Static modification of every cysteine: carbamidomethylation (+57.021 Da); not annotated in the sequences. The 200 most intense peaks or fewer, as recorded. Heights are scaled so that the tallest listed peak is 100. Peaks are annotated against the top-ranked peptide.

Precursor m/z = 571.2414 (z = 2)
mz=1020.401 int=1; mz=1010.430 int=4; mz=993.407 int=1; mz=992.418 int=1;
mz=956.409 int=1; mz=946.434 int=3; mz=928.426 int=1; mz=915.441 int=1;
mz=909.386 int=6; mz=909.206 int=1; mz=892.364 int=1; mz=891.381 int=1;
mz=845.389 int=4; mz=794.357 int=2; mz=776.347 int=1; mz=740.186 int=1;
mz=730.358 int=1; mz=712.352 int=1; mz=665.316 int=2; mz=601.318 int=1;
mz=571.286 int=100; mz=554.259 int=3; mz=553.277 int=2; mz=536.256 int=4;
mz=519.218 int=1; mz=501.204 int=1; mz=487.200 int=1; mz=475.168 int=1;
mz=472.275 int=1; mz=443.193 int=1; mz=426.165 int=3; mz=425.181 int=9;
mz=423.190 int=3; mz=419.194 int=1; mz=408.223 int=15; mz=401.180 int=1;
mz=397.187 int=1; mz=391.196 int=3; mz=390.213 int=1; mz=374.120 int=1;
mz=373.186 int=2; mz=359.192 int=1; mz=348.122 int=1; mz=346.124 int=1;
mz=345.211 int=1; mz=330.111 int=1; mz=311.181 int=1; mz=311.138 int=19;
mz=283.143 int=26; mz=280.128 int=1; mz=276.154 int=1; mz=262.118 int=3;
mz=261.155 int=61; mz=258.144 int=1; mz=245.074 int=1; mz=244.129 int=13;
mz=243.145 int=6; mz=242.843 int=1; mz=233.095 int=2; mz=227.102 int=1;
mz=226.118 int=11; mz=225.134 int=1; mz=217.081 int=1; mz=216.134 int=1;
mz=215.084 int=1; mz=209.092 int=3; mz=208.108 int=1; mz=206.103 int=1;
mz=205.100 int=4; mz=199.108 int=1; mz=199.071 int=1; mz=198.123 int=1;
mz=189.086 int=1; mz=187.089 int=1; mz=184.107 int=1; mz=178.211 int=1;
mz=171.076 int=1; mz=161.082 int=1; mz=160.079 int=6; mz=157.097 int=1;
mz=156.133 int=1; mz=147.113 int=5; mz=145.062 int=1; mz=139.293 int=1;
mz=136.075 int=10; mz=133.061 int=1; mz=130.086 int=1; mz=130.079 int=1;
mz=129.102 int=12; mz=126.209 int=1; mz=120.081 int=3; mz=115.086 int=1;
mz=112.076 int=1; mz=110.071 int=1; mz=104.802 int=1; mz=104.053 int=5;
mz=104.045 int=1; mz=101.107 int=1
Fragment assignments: 147.113 y1 | 276.154 y2 | 423.190 y3 | 665.316 y5 | 794.357 y6 | 909.386 y7 | 1010.430 y8 | 233.095 b2 | 348.122 b3 | 129.102 y1-H2O | 130.086 y1-NH3 | 258.144 y2-H2O | 359.192 y3-CH4SO | 472.275 y4-CH4SO | 601.318 y5-CH4SO | 730.358 y6-CH4SO | 776.347 y6-H2O | 845.389 y7-CH4SO | 891.381 y7-H2O | 892.364 y7-NH3 | 946.434 y8-CH4SO | 992.418 y8-H2O | 993.407 y8-NH3 | 215.084 b2-H2O | 330.111 b3-H2O | 205.100 a2 | 101.107 imm(K) | 104.053 imm(M) | 206.103 a2 isotope
Sequence: MTDEEIM(ox)EK
Match confidence: 90%
Modified residues: oxidation on M7
Chemical formula: C45H76N10O20S2
Monoisotopic mass: 1140.4679 Da
Error: +0.3 ppm
Matched intensity: 16%
Bond coverage: 7 of 8
Measured neutral mass: 1140.468 Da

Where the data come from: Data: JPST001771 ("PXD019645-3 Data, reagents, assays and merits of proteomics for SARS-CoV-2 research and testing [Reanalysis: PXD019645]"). Proteins were proteolysed with trypsin. Acquired on Orbitrap Fusion Lumos.